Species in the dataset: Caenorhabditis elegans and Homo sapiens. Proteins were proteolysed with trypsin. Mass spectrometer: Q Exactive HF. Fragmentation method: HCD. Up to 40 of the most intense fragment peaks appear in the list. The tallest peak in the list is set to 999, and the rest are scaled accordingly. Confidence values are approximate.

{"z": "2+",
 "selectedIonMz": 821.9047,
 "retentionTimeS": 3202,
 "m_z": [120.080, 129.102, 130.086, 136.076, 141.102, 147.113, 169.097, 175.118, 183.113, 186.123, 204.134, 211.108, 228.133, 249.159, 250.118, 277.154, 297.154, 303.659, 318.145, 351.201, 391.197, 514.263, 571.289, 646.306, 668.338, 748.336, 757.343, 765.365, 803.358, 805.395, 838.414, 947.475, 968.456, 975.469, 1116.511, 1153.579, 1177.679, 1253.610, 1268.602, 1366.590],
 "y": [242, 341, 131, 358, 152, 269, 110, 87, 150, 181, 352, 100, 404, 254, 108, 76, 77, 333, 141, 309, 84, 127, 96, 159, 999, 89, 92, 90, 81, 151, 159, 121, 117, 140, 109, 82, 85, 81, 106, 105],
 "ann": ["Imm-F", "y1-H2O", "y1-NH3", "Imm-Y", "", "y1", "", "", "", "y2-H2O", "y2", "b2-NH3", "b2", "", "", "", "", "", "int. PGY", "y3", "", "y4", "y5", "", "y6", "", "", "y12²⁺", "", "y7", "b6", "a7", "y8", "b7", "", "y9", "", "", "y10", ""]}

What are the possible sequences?
INFDK[Carbamidomethyl]YHPGYFGK
Estimated confidence: fairly confident
Other contenders: none found